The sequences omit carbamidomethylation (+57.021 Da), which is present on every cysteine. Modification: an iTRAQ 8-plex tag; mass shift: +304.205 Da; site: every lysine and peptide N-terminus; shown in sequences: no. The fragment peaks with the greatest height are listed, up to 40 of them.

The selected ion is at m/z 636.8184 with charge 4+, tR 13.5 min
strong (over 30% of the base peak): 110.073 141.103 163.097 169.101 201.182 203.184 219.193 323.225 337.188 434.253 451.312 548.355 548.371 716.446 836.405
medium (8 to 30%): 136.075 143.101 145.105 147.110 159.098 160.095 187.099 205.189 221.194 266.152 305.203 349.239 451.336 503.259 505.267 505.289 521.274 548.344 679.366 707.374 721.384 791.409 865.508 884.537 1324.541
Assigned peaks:
- 451.312: y1
- 548.371: y2
- 716.446: y4
- 884.537: y6
- 434.253: b1
- 521.274: b2
- 707.374: b3
- 836.405: b4
- 1324.541: b8
- 679.366: a3
- 337.188: int. PAPA
Proposed peptide: ESWEDEDEPAPAPAPAPK - high
Elemental formula: C99[13C]14H170N26[15N]2O38
Theoretical neutral mass: 2543.2641 Da
Error: -7.7 ppm
Explained intensity: 32%
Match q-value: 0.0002
Protein match: Eukaryotic translation initiation factor 3 subunit J (Ahy_A05g023596, A0A445D401)
Protein's organism: Arachis hypogaea

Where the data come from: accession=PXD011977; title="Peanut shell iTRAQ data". The sample was sourced from Arachis hypogaea. Sample details: run type: fraction series; material: shell; extract: high-pH reversed-phase peptide fraction; itraq channels: mixed treatment conditions. The peptides come from proteins digested with trypsin. Note that the instrument was TripleTOF 5600.